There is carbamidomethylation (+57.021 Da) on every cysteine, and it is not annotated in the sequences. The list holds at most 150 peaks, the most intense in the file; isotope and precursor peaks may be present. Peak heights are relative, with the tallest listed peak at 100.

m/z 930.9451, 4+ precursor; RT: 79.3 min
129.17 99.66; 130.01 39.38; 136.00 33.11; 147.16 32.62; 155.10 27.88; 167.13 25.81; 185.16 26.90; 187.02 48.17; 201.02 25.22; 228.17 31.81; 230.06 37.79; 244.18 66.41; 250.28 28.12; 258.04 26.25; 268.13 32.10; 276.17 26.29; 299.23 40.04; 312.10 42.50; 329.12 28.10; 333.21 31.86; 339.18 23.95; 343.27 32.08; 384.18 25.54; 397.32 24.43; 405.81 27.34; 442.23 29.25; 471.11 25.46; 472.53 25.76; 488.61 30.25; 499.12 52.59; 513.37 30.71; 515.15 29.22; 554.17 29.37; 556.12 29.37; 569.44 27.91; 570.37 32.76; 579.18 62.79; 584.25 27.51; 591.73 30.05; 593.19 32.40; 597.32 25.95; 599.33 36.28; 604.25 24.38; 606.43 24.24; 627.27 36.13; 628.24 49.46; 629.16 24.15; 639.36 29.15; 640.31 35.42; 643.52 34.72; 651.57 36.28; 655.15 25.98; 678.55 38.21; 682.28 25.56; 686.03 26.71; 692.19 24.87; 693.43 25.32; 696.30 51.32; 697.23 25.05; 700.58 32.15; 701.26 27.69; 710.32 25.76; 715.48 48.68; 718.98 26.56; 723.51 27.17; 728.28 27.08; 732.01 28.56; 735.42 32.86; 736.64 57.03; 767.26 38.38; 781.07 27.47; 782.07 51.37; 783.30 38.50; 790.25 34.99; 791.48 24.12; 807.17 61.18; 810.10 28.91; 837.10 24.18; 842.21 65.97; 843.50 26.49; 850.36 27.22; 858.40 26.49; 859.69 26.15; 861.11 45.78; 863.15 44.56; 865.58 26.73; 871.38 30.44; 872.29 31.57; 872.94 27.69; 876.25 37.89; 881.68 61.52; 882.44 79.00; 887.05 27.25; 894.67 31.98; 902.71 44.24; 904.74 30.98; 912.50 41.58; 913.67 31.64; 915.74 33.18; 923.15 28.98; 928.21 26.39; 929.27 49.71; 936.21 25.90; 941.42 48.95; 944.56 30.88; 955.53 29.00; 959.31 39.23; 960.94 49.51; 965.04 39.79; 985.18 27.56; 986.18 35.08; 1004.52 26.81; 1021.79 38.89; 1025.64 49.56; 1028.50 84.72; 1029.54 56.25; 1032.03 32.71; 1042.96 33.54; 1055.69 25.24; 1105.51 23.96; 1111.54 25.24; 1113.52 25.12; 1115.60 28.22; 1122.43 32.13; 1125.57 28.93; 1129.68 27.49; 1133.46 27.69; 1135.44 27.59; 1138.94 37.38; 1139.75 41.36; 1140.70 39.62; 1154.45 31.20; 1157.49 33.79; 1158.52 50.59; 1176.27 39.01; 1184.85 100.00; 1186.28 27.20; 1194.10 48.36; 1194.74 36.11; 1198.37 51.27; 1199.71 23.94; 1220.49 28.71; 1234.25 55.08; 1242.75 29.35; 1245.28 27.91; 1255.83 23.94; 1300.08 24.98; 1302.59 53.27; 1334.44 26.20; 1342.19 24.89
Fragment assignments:
147.16  y(1) +K
333.21  y(3) +SV
599.33  y(5) +HE
842.21  y(7) +QD
941.42  y(8) +V
1028.50  y(9) +S
686.03  y(12)^2+ +DVQ
299.23  b(3) +KVA
499.12  b(5) +AE
250.28  b(5)^2+
627.27  b(6) +Q
912.50  b(9) +PST
1025.64  b(10) +L
513.37  b(10)^2+
863.15  b(17)^2+
985.18  b(19)^2+ +ED
1176.27  b(23)^2+
1242.75  y(24)-98^2+
228.17  b(2) or y(2)-18
728.28  y(20)^3+ or b(22)-98^3+
1255.83  y(11) or y(23)^2+
1029.54  y(9) M+1
Call: KVAAEQPSTLNAESIKGEDS[+79.9663]GSADVQSVQDHESVK, low; KVAAEQPSTLNAESIKGEDSGS[+79.9663]ADVQSVQDHESVK, very low; KVAAEQPSTLNAES[+79.9663]IKGEDSGSADVQSVQDHESVK, very low
Protein match: Cell wall assembly regulator SMI1 (SMI1, P32566); Protein's organism: Saccharomyces cerevisiae; Observed mass: 3719.751 Da

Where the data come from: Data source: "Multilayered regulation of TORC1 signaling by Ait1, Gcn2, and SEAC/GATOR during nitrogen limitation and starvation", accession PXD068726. Sample source (organism): Saccharomyces cerevisiae. The study examines how the TORC1 regulators Ait1, Gcn2 and SEAC/GATOR tune TORC1 signalling in budding yeast as cells shift from glutamine to proline medium and then to complete nitrogen starvation. Phosphoproteomics, with total protein measured from the enrichment flow-through, is compared across mutant strains and nitrogen conditions. The peptides come from proteins digested with trypsin. MS instrument: Orbitrap Fusion Lumos. Low-resolution MS/MS; allow 0.5 m/z on fragment masses.